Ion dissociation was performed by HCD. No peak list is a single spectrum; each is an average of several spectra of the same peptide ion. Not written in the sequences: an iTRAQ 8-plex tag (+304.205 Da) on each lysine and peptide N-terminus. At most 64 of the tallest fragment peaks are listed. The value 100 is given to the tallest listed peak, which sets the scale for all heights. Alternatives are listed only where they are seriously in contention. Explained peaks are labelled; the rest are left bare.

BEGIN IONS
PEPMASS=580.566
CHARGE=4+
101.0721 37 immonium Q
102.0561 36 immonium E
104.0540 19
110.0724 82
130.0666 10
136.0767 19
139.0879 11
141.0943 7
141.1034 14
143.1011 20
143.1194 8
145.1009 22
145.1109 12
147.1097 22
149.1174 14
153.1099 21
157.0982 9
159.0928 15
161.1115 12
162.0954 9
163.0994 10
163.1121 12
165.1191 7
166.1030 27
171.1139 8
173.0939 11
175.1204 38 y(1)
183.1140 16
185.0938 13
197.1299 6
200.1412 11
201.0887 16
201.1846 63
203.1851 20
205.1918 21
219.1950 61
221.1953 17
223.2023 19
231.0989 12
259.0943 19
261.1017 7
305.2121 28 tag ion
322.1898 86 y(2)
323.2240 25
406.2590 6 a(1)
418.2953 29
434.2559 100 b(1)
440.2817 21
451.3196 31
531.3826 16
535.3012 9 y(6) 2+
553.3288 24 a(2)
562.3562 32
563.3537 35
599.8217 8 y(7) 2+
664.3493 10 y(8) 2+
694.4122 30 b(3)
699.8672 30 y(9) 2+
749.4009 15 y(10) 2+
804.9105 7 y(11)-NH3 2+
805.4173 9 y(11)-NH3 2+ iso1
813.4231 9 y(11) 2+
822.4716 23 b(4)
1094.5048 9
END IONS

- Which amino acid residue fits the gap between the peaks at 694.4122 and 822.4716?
  Spacing 128.0594 -> glutamine (Q), residue mass 128.0586.

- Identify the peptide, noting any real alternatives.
  EFIQVAEEAEKDFR
Probability: 99%
Competing matches: none

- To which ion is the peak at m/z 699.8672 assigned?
  m/z 699.8672 is due to y(9) 2+, that is, the last 9 residues (AEEAEKDFR), charge 2+.

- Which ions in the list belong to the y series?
  y1, y2, y6, y7, y8, y9, y10 and y11.

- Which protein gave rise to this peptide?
  Phosphoserine aminotransferase (serC, P23721), residues 45 to 58.